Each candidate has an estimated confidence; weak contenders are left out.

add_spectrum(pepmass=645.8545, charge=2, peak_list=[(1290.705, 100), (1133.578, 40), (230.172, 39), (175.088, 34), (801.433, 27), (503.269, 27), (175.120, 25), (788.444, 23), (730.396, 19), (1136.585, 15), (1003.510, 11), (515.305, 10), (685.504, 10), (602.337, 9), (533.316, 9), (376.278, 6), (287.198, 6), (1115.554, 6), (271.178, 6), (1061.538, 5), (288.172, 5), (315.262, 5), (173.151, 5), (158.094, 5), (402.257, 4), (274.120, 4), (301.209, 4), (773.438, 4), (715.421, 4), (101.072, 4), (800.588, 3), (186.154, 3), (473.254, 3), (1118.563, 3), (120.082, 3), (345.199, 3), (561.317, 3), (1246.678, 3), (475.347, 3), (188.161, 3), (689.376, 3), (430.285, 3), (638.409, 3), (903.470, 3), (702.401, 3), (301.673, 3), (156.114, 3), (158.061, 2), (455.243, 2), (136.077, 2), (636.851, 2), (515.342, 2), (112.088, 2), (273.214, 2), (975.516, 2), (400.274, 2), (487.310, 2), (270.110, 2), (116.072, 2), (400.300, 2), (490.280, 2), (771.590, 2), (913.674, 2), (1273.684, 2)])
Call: (+229.16)-GTDVQAW(+15.99)IR
Probability correct: 90%
Residues the ladder does not order: G1-T2
Peaks accounted for: imm(Q) = 101.07, imm(R-NH3) = 112.09, y1-NH3 = 158.09, y1 = 175.12, cleaved tag = 230.17, y2-NH3 = 271.18, y3-NH3 = 473.25, y3 = 490.28, b3 = 503.27, y4 = 561.32, b4 = 602.34, precursor-H2O(2+) = 636.85, y5 = 689.38, a5 = 702.40, b5 = 730.40, a6 = 773.44, y6 = 788.44, b6 = 801.43, y7 = 903.47, a7 = 975.52, b7 = 1003.51, precursor = 1290.71

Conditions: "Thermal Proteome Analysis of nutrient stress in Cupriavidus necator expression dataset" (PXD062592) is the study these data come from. Derived from Cupriavidus necator H16. Sample details: strain: H16; material: cells. Proteins were cut into peptides with trypsin. Instrument = Q Exactive. Fragment m/z values are singly charged equivalents where a charge could be assigned, and as recorded otherwise.